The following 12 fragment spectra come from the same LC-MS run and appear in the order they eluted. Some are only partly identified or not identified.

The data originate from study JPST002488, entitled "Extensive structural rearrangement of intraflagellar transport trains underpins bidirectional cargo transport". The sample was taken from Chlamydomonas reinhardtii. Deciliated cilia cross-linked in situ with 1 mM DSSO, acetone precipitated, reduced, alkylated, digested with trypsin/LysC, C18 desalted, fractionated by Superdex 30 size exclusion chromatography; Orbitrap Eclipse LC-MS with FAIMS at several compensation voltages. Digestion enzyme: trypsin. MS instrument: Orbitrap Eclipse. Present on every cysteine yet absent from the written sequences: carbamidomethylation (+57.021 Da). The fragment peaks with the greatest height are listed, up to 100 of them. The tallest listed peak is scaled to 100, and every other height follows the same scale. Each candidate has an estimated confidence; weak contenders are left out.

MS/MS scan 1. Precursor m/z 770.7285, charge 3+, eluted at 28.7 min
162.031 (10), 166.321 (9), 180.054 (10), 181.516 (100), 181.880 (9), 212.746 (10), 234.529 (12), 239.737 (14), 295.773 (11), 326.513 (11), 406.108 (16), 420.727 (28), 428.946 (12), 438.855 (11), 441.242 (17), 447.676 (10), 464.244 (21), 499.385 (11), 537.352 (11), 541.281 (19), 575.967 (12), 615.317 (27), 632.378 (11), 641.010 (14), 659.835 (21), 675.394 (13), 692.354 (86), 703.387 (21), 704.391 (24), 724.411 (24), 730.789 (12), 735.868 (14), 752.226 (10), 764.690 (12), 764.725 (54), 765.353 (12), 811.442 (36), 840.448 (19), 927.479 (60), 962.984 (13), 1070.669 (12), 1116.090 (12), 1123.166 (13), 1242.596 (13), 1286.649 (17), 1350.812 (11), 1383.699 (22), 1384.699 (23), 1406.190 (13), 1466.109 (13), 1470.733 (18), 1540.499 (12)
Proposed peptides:
  RVNYGIHSPGPGTYSPQLNPR - strong
Monoisotopic mass: 2309.1665 Da; Share of listed intensity explained: 52%; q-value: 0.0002; Protein match: Uncharacterized protein (CHLRE_12g555378v5, A0A2K3D742); Order not fixed by the main ion series: R1-I6, P11-Y14, P16-L18, N19-R21
Annotation: 420.73 [b7++] | 464.24 [b8++] | 541.28 [b10++] | 615.32 [y11++] | 659.84 [b13-H2O++] | 675.39 [a6] | 692.35 [y13++] | 703.39 [b6] | 724.41 [y6] | 735.87 [y14++] | 764.73 [precursor-H2O+++] | 811.44 [y7] | 840.45 [b7] | 927.48 [b8] | 962.98 [b18++] | 1286.65 [y12] | 1383.70 [y13] | 1384.70 [y13 M+1] | 1470.73 [y14]

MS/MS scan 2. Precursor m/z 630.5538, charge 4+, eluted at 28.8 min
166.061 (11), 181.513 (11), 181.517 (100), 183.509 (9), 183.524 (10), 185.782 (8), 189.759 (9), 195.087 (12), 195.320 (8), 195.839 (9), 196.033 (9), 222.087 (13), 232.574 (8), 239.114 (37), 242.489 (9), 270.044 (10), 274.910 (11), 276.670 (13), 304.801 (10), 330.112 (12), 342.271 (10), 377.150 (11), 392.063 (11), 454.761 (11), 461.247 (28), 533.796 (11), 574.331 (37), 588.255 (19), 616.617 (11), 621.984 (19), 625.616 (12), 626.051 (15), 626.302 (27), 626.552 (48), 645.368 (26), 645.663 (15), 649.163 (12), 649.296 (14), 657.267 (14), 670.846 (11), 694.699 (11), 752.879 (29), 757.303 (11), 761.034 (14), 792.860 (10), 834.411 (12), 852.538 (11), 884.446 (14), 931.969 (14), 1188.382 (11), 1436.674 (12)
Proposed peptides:
  THTMDAPVYYRHECLALASQR - strong
Monoisotopic mass: 2518.1845 Da; Share of listed intensity explained: 36%; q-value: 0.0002; Protein match: 60S ribosomal export protein NMD3 (CHLRE_15g640250v5, A0A2K3CWM0); Order not fixed by the main ion series: T1-H2, T3-A6, P7-Y10, R11-L15, A18-R21
Annotation: 239.11 [b2] | 461.25 [y4] | 574.33 [y5] | 625.62 [b15+++] | 626.05 [precursor-H2O++++] | 626.30 [precursor-NH3++++] | 626.55 [precursor-NH3++++ M+1] | 645.37 [y6] | 649.30 [b16+++] | 657.27 [b6] | 670.85 [y11++] | 761.03 [y19+++] | 931.97 [y15++]

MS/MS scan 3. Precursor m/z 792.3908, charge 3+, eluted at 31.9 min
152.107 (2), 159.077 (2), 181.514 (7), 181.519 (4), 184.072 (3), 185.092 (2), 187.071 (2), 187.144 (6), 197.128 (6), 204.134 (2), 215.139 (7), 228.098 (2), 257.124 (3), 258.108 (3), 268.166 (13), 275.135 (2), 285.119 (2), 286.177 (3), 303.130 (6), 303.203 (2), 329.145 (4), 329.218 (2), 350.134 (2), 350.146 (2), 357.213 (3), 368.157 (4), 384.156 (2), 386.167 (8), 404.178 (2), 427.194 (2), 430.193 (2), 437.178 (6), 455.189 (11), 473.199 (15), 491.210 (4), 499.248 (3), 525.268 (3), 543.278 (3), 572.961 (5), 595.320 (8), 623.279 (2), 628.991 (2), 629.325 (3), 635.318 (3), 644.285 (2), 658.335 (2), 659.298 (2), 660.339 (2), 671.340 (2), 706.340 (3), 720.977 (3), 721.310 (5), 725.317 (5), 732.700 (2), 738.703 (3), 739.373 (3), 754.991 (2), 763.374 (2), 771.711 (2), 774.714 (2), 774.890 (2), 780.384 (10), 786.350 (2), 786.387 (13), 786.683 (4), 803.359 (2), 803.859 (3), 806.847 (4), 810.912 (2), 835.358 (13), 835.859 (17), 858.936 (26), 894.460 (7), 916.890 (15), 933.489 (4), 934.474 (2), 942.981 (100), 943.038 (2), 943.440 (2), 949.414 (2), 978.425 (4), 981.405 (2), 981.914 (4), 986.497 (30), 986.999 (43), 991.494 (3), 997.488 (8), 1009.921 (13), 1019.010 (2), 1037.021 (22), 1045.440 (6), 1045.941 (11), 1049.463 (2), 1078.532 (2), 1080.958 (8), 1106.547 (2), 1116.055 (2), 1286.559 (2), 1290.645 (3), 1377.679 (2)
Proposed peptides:
  GSGTTSPAPAAGTGRPDLADTYVGR - strong
Monoisotopic mass: 2374.1513 Da; Share of listed intensity explained: 51%; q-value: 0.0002; Protein match: Uncharacterized protein (CHLRE_04g216000v5, A0A2K3DTQ6); Order not fixed by the main ion series: G1-S2, G3-T4, P7-A8, P9-A10, G12-T13, G14-R15, P16-D17, L18-D20, T21-R25
Annotation: 159.08 [internal GT] | 184.07 [b3-H2O] | 185.09 [internal SP] | 187.07 [internal AD] | 275.14 [a4] | 285.12 [b4-H2O] | 303.13 [b4] | 386.17 [b5-H2O] | 404.18 [b5] | 473.20 [b6-H2O] | 491.21 [b6] | 595.32 [y5] | 635.32 [b15++] | 659.30 [b8] | 660.34 [y12++] | 739.37 [y14++] | 763.37 [y7-H2O] | 774.89 [y15++] | 786.39 [precursor-H2O+++] | 858.94 [y17++] | 894.46 [y8] | 934.47 [y19-NH3++] | 942.98 [y19++] | 986.50 [y20++] | 987.00 [y20++ M+1] | 1037.02 [y21++] | 1078.53 [y22-H2O++] | 1106.55 [y10] | 1116.06 [y23++]

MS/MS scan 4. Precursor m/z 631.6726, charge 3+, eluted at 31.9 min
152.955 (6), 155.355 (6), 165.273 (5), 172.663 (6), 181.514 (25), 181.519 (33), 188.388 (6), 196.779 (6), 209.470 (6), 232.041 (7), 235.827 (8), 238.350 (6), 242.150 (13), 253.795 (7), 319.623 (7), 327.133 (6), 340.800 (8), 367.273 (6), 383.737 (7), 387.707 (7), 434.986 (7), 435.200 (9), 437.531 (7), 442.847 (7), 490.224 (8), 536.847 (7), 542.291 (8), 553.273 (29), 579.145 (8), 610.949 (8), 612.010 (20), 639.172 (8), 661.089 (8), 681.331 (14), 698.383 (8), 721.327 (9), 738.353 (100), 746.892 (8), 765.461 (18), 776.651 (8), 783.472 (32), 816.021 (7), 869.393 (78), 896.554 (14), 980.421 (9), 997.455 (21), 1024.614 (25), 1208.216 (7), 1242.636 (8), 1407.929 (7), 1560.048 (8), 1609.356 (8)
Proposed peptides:
  IKIQQATLQMGQSQYR - strong
Monoisotopic mass: 1891.9938 Da; Share of listed intensity explained: 54%; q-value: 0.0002; Protein match: Cilia- and flagella-associated protein 58 (CFAP58, A8HUA1); Order not fixed by the main ion series: I1-T7, S13-R16
Annotation: 242.15 [internal IQ] | 435.20 [y7++] | 490.22 [y8-H2O++] | 553.27 [y4] | 681.33 [y5] | 721.33 [y6-NH3] | 738.35 [y6] | 765.46 [b7-H2O] | 783.47 [b7] | 869.39 [y7] | 896.55 [b8] | 980.42 [y8-NH3] | 997.46 [y8] | 1024.61 [b9]

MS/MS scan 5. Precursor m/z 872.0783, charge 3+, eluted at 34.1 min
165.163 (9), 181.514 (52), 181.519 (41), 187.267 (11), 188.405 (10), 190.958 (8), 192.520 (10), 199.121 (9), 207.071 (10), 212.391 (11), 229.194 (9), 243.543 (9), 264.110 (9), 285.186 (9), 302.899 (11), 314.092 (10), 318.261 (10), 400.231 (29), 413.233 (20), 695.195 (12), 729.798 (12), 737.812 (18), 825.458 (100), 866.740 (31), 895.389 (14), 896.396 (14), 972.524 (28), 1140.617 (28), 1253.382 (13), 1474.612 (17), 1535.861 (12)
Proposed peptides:
  DQQSADKAGNGSSNNPAFPSLQPGAR - weak
Annotation: 400.23 [y4] | 413.23 [y8++] | 737.81 [b15++] | 825.46 [y8] | 895.39 [b18++] | 972.52 [y9] | 1140.62 [y11] | 1474.61 [b15]

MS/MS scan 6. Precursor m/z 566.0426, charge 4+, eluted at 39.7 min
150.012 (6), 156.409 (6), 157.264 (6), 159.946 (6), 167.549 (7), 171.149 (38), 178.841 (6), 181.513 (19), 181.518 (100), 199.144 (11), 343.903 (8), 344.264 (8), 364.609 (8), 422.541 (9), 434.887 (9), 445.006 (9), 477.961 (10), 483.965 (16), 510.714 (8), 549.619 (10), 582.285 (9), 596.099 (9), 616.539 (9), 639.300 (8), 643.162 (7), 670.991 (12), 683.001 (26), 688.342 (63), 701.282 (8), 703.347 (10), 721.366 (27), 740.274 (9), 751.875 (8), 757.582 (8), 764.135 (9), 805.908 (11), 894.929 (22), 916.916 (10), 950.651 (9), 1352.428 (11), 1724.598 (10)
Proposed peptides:
  VVFKNNGPELNAIRDM[Oxidation]WNK - strong
Monoisotopic mass: 2260.1423 Da; Share of listed intensity explained: 28%; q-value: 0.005; Protein match: Intraflagellar transport protein 172 (IFT172, Q5DM57); Order not fixed by the main ion series: F3-G7, E9-L10, N11-K19
Annotation: 171.15 [a2] | 199.14 [b2] | 582.29 [y9++] | 688.34 [y17+++] | 703.35 [y11++] | 721.37 [y18+++] | 751.88 [y12++]

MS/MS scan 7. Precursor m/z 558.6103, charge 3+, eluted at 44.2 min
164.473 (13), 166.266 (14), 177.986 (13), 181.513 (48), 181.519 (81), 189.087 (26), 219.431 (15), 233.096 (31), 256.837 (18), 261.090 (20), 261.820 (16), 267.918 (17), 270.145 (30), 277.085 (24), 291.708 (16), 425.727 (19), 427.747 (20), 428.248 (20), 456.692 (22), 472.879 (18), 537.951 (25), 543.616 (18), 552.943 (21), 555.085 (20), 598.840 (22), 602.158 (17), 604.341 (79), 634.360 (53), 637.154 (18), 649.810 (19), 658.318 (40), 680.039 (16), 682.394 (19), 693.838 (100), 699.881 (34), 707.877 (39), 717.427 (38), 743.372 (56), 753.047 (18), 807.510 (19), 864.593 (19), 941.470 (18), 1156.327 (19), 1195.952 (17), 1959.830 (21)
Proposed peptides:
  STVACTLEHALAESGK - strong
Monoisotopic mass: 1672.8090 Da; Share of listed intensity explained: 23%; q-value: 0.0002; Order not fixed by the main ion series: S1-T2, C5-L7, E8-K16
Annotation: 189.09 [b2] | 270.15 [b3-H2O] | 649.81 [y12-NH3++] | 658.32 [y12++] | 693.84 [y13++] | 743.37 [y14++] | 941.47 [y9]

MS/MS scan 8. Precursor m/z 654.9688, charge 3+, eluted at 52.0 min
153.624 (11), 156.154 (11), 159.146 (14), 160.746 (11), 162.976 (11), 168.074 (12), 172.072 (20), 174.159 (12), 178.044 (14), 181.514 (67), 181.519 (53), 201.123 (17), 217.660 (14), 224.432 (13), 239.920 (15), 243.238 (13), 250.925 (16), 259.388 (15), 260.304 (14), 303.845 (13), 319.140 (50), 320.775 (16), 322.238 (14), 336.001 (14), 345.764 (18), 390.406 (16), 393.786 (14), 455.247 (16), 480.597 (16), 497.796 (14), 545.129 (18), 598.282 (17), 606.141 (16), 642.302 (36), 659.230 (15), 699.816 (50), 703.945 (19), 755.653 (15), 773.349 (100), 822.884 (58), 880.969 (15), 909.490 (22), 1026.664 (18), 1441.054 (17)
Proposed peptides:
  NGFVFDGSDDGALHGALDR - strong
Monoisotopic mass: 1961.8868 Da; Share of listed intensity explained: 36%; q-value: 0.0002; Protein match: Starch synthase, chloroplastic/amyloplastic (CHLRE_16g665800v5, O64927); Order not fixed by the main ion series: N1-G2, G7-D10, G11-R19
Annotation: 172.07 [b2] | 319.14 [b3] | 455.25 [y9++] | 642.30 [y13++] | 699.82 [y14++] | 773.35 [y15++] | 822.88 [y16++] | 909.49 [y9]

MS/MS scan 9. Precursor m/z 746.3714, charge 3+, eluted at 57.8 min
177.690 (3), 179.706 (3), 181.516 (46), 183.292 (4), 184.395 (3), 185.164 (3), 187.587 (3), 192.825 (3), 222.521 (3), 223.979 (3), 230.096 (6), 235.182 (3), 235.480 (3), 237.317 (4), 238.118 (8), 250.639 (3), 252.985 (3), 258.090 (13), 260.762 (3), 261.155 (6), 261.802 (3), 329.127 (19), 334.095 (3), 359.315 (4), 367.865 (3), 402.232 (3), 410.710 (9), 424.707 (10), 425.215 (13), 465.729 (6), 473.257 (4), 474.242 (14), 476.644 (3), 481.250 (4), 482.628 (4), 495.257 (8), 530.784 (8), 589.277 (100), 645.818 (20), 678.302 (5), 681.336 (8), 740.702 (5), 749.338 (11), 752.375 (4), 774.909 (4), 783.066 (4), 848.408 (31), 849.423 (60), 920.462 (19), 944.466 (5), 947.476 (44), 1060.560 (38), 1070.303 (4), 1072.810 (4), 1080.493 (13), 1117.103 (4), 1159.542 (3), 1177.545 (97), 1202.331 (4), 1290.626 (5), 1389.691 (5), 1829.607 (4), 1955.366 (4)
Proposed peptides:
  FKNCGAAVVLPCAPAWSFGGK - very strong
Monoisotopic mass: 2236.0922 Da; Share of listed intensity explained: 76%; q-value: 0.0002; Protein match: Uncharacterized protein (CHLRE_08g358561v5, A0A2K3DGA2); Order not fixed by the main ion series: F1-A6, S17-F18, G19-K21
Annotation: 230.10 [internal PC-CO] | 258.09 [internal PC] | 261.16 [y3] | 329.13 [internal PCA] | 424.71 [b8++] | 425.22 [y8++] | 465.73 [b9-NH3++] | 474.24 [b9++] | 495.26 [y5] | 530.78 [b10++] | 589.28 [y11++] | 645.82 [y12++] | 678.30 [b6] | 681.34 [y6] | 740.70 [precursor-NH3+++] | 749.34 [b7] | 752.38 [y7] | 848.41 [b8] | 849.42 [y8] | 920.46 [y9] | 947.48 [b9] | 1060.56 [b10] | 1080.49 [y10] | 1159.54 [y11-H2O] | 1177.55 [y11] | 1290.63 [y12] | 1389.69 [y13]

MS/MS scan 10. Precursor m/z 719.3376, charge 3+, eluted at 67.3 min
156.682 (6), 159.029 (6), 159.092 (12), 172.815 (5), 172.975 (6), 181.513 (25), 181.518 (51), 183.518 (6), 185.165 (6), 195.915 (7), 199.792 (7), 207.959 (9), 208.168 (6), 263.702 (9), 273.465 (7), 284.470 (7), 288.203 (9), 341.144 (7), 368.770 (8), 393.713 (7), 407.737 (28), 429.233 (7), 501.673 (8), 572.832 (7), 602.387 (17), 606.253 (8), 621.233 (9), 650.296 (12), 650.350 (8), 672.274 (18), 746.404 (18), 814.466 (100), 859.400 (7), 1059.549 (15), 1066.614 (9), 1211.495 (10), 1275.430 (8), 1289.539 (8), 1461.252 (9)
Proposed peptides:
  MAINGYTWCNMPDGAITIK - strong
Monoisotopic mass: 2154.9901 Da; Share of listed intensity explained: 39%; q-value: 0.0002; Protein match: Ferroxidase-like protein (FOX1, Q8LL91); Order not fixed by the main ion series: M1-Y6, T7-C9, P12-D13, G14-K19
Annotation: 159.09 [imm(W)] | 341.14 [internal PDGA] | 407.74 [y8++] | 602.39 [y6] | 650.30 [b6] | 814.47 [y8] | 1059.55 [y10] | 1211.50 [b10]

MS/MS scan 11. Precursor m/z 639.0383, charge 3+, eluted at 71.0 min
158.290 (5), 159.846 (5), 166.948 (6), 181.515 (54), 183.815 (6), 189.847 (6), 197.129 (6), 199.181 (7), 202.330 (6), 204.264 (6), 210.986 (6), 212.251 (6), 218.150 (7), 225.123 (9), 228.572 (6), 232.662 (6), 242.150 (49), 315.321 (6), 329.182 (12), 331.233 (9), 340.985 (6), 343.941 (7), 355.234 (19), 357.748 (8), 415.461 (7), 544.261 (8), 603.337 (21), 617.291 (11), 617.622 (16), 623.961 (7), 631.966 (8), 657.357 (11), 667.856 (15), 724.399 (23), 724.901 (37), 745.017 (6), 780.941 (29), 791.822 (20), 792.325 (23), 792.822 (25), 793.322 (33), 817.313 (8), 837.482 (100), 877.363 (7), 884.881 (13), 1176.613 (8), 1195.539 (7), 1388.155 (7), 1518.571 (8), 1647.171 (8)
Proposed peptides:
  LQLLLEPLSYSVDLRR - strong
Monoisotopic mass: 1914.0938 Da; Share of listed intensity explained: 41%; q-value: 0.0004; Protein match: Nephrocystin 3-like N-terminal domain-containing protein (CHLRE_04g222000v5, A0A2K3DUD7); Order not fixed by the main ion series: L1-Q2, P7-R16
Annotation: 225.12 [b2-NH3] | 242.15 [b2] | 355.23 [b3] | 603.34 [y10++] | 667.86 [y11++] | 724.40 [y12++] | 724.90 [y12++ M+1] | 780.94 [y13++] | 837.48 [y14++]

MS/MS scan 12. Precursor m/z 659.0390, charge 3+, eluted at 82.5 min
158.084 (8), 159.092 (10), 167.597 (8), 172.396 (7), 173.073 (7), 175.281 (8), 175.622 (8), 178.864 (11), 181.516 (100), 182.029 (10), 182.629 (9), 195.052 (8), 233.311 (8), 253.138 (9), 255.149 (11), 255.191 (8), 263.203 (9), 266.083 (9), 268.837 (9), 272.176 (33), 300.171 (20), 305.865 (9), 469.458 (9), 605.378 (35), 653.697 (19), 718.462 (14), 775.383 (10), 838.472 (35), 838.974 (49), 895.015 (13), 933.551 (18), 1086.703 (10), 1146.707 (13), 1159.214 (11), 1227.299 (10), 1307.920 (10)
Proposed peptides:
  WLGESEKLVSQLFVLAR - strong
Monoisotopic mass: 1974.0938 Da; Share of listed intensity explained: 39%; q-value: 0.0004; Protein match: Uncharacterized protein (CHLRE_02g079300v5, A8IAJ1); Order not fixed by the main ion series: G3-V9, S10-Q11, F13-R17
Annotation: 159.09 [imm(W)] | 272.18 [a2] | 300.17 [b2] | 605.38 [y5] | 718.46 [y6] | 838.47 [y15++] | 838.97 [y15++ M+1] | 895.02 [y16++] | 933.55 [y8]